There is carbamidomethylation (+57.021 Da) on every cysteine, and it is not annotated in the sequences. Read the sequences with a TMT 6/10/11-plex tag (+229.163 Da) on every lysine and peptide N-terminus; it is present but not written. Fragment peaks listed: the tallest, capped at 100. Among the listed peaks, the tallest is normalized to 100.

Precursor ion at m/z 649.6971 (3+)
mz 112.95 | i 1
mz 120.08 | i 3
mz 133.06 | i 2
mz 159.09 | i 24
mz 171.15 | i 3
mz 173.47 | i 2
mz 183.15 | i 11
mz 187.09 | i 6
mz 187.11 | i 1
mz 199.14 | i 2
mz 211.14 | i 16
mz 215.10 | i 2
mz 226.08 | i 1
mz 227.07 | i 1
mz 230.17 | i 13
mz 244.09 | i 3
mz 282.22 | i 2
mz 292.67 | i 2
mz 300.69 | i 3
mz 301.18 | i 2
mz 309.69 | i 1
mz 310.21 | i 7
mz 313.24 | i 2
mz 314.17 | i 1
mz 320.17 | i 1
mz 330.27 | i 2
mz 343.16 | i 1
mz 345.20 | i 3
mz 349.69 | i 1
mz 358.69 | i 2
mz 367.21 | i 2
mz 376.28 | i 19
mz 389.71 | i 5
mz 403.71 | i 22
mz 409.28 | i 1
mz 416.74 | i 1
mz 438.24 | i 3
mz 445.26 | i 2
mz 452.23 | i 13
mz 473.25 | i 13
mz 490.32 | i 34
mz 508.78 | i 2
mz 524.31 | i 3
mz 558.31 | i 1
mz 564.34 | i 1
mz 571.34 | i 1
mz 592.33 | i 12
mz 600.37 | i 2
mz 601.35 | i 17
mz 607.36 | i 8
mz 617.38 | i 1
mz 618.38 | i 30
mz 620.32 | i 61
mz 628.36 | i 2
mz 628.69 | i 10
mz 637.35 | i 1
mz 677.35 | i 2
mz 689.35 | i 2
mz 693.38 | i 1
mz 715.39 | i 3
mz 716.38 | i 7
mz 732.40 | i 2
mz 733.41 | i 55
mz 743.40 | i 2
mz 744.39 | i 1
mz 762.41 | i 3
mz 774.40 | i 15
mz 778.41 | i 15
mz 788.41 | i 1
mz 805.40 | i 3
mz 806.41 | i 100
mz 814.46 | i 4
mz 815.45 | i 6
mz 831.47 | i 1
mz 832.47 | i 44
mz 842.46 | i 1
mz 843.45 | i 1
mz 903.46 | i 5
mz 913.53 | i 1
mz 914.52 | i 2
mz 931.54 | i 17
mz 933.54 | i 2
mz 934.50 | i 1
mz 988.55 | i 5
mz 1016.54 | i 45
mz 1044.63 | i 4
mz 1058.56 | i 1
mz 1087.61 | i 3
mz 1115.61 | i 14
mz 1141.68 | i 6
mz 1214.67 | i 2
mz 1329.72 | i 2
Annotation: immonium F (120.08), immonium W (159.09), internal-VV-CO (171.15), internal-PL-CO (183.15), internal-VD-CO (187.11), internal-VV (199.14), internal-PL (211.14), internal-VD (215.10), whole tag (230.17), internal-DQ (244.09), y3^2 (309.69), internal-PLV (310.21), internal-VVD (314.17), internal-VDQ (343.16), b1 (345.20), y4-NH3^2 (358.69), y4^2 (367.21), y1 (376.28), internal-PLVV (409.28), y5^2 (416.74), a2 (445.26), y2 (490.32), internal-PLVVD (524.31), y8^2 (571.34), a3 (592.33), y3-H2O (600.37), y3-NH3 (601.35), y3 (618.38), b3 (620.32), y4-H2O (715.39), y4-NH3 (716.38), y4 (733.41), a4 (778.41), b4 (806.41), y5-H2O (814.46), y5-NH3 (815.45), y5 (832.47), b5 (903.46), y6-H2O (913.53), y6-NH3 (914.52), y6 (931.54), a6 (988.55), b6 (1016.54), y7 (1044.63), a7 (1087.61), b7 (1115.61), y8 (1141.68), b8 (1214.67), b9 (1329.72)
Rank 1: DQFWPLVVDQNK (confidence 99%)
PTMs: only the fixed ones | Calculated mass: 1946.0667 Da | Precursor error: +1.4 ppm | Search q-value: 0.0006 | Protein match: Chitinase (CHLRE_10g458350v5, A0A2K3DBP7)

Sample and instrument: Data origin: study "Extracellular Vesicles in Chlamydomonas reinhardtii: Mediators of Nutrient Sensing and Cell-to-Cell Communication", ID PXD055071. The material is from Chlamydomonas reinhardtii. Sample details: material: extracellular vesicles from culture medium. The digest was prepared with trypsin. Fragmentation: HCD; instrument: Orbitrap Fusion.